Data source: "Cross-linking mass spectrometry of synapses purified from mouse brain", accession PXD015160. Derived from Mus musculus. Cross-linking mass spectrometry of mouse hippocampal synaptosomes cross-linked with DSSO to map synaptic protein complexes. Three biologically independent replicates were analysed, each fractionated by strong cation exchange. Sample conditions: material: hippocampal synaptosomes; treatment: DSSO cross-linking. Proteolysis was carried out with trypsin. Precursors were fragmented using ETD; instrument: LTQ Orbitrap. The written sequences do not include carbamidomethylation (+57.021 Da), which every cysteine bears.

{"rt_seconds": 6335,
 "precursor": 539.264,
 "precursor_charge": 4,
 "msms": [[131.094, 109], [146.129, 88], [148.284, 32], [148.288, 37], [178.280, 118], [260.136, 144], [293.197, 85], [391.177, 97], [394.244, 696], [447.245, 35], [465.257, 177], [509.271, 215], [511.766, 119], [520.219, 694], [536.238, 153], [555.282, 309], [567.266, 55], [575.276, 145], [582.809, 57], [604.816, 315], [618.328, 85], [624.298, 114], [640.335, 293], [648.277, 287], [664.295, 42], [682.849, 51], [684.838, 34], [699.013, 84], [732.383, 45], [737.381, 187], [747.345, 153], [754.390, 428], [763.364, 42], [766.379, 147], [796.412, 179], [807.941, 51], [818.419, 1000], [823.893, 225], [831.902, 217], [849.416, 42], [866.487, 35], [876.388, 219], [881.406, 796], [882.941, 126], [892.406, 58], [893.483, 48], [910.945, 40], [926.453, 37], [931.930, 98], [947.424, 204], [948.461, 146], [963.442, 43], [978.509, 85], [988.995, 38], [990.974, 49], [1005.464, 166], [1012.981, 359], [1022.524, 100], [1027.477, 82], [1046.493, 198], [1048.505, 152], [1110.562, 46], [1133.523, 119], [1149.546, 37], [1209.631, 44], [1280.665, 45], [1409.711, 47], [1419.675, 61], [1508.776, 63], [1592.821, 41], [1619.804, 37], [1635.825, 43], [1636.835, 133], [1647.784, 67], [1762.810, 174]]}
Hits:
#1 KFTDDLRESVAEVQEMEK (prob. 0.99)
PTMs: none
Share of listed intensity explained: 80%
Cleavages seen: 17 of 17
Protein: IQ motif and SEC7 domain-containing protein 1 (Iqsec1, Q8R0S2)
Residues: 850-867
Taxon: Mus musculus
Neutral mass: 2153.027 Da
Order taken from the database: none
Annotation:
y4	536.238
y5 +Q	664.295
y6 +V	763.364
y7 +E	892.406
y8 +A	963.442
y10 +SV	1149.546
z1 +K	131.094
z2 +E	260.136
z3 +M	391.177
z4 +E	520.219
z5 +Q	648.277
z6 +V	747.345
z7 +E	876.388
z8 +A	947.424
z9 +V	1046.493
z10 +S	1133.523
z10 2+	567.266
z13 2+ +LRE	766.379
z14 2+ +D	823.893
z15 2+ +D	881.406
z16 2+ +T	931.930
z17 2+ +F	1005.464
c1 +K	146.129
c2 +F	293.197
c3 +T	394.244
c4 +D	509.271
c5 +D	624.298
c6 +L	737.381
c7 +R	893.483
c7 2+	447.245
c8 +E	1022.524
c8 2+	511.766
c9 2+ +S	555.282
c10 2+ +V	604.816
c11 2+ +A	640.335
c13 2+ +EV	754.390
c14 +Q	1635.825
c14 2+	818.419
c15 2+ +E	882.941
c16 2+ +M	948.461
c17 2+ +E	1012.981
z12+H	1419.675
z14+H	1647.784
z15+H	1762.810